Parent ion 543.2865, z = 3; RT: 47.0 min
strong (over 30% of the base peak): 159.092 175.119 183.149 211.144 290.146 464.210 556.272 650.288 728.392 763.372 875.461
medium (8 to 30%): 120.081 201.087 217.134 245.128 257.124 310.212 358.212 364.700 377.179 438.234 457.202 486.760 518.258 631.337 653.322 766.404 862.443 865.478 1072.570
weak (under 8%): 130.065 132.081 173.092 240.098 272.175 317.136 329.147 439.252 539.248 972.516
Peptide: AEQQVPLVLWSSDR
Confidence: 0.99
Could also be: none
Modifications: none
Theoretical neutral mass: 1626.8366 Da
Error: +0.7 ppm
Cleavages seen: 12 of 13
Protein: V-type proton ATPase subunit S1 (ATP6AP1, Q15904)
Residues: 41-54
Protein's organism: Homo sapiens
Neutral mass: 1626.838 Da
Stretches of unproven order: A1-E2
Identified fragments:
- imm(W), 159.092
- a2, 173.092
- y1, 175.119
- int. PL-28, 183.149
- b2, 201.087
- int. PL, 211.144
- int. QQ, 257.124
- y2, 290.146
- int. VPL, 310.212
- y5-17(2+), 317.136
- b3, 329.147
- y3, 377.179
- b4, 457.202
- y4, 464.210
- b5-17, 539.248
- b5, 556.272
- y5, 650.288
- b6, 653.322
- y6, 763.372
- b7, 766.404
- y7, 862.443
- b8, 865.478
- y9, 1072.570

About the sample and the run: Organism: Homo sapiens. The fragments were produced by HCD.